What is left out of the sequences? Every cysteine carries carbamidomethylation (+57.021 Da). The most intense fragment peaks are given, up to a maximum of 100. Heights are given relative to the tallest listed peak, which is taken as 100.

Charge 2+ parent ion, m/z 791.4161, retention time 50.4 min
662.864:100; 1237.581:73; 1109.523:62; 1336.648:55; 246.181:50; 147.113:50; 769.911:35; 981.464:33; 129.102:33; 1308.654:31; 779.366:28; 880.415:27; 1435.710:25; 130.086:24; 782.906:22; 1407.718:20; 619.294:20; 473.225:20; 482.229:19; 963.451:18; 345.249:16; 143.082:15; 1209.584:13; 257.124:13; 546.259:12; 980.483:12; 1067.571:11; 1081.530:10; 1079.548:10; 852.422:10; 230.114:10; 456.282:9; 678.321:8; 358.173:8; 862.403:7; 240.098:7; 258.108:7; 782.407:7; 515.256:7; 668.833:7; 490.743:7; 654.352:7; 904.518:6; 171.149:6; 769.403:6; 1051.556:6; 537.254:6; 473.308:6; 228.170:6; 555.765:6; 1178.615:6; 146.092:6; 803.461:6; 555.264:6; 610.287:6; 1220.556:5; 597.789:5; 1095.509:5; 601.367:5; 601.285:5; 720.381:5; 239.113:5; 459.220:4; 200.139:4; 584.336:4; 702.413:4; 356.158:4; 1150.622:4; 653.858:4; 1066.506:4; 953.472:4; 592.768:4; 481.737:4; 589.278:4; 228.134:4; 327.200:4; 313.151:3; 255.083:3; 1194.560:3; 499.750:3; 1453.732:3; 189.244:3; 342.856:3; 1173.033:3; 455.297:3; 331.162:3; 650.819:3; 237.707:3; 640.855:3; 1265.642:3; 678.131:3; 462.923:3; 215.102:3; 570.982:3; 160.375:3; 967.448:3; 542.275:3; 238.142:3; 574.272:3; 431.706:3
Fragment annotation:
mz,ion
147.11,y1+ +K
246.18,y2+ +V
345.25,y3+ +V
473.31,y4+ +Q
601.37,y5+ +Q
702.41,y6+ +T
803.46,y7+ +T
1067.57,y9+ +YT
662.86,y11++ +TR
720.38,y12++ +D
143.08,b1+ +[Carbamyl]-V
258.11,b2+ +D
515.26,b4+ +TR
678.32,b5+ +Y
779.37,b6+ +T
880.42,b7+ +T
981.46,b8+ +T
1109.52,b9+ +Q
555.26,b9++
1237.58,b10+ +Q
619.29,b10++
1336.65,b11+ +V
668.83,b11++
1435.71,b12+ +V
129.10,y1-H2O+
130.09,y1-NH3+
228.17,y2-H2O+
455.30,y4-H2O+
456.28,y4-NH3+
584.34,y5-NH3+
653.86,y11-H2O++
654.35,y11-NH3++
240.10,b2-H2O+
862.40,b7-H2O+
431.71,b7-H2O++
963.45,b8-H2O+
482.23,b8-H2O++
546.26,b9-H2O++
1220.56,b10-NH3+
610.29,b10-H2O++
230.11,a2+
331.16,a3+
852.42,a7+
953.47,a8+
1081.53,a9+
1209.58,a10+
1308.65,a11+
1407.72,a12+
782.41,precursor-H2O++
782.91,precursor-NH3++
200.14,internal QV-CO
228.13,internal QV
257.12,internal QQ
327.20,internal QVV
358.17,internal TQQ
459.22,internal TTQQ
555.77,b9++ isotope
Shortlist: {"[Carbamyl]-VDTRYTTTQQVVK": "highly likely, 85%"}
Chemical formula: C67H112N20O24 | Calculated monoisotopic mass: 1580.8158 Da | Bond coverage: 11 of 12 | Observed mass: 1580.818 Da | Stretches of unproven order: T3-R4

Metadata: The protease here was trypsin. Run on Orbitrap Exploris 480, fragmented with HCD.